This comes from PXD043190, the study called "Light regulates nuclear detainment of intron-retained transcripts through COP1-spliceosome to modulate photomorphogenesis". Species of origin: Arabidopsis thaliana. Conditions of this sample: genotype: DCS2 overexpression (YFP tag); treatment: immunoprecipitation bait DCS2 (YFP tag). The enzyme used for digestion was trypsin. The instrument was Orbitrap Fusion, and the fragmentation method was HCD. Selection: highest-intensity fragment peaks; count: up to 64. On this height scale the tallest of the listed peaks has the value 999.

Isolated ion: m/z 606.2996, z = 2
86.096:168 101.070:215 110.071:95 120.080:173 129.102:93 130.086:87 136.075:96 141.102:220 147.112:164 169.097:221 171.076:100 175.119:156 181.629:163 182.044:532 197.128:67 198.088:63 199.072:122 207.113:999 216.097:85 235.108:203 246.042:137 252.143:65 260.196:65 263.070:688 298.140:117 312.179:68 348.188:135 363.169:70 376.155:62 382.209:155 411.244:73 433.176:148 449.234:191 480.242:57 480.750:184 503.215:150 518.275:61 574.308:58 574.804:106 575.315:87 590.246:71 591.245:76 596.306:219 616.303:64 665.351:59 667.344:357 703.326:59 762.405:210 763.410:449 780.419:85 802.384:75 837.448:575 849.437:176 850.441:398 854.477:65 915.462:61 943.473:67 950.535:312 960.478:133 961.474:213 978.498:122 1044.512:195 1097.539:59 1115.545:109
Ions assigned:
147.112 y1
260.196 y2
518.275 y4
665.351 y5
762.405 y6
849.437 y7
235.108 b2
363.169 b3
129.102 y1-H2O
130.086 y1-NH3
960.478 y8-NH3
480.242 y8-H2O++
433.176 b4-NH3
207.113 a2
503.215 internal PFEE
86.096 imm(L/I)
101.070 imm(Q)
120.080 imm(F)
Likeliest peptide: SFQSPFEEIK - 0.99
Formula: C56H82N12O18
Precursor error: -1.9 ppm
Share of listed intensity explained: 30%
Cleavages seen: 7 of 9
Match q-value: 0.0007
Precursor neutral mass: 1210.585 Da
Cleavage: one end was not made by the enzyme
Residues whose order the peaks leave open: S1-F2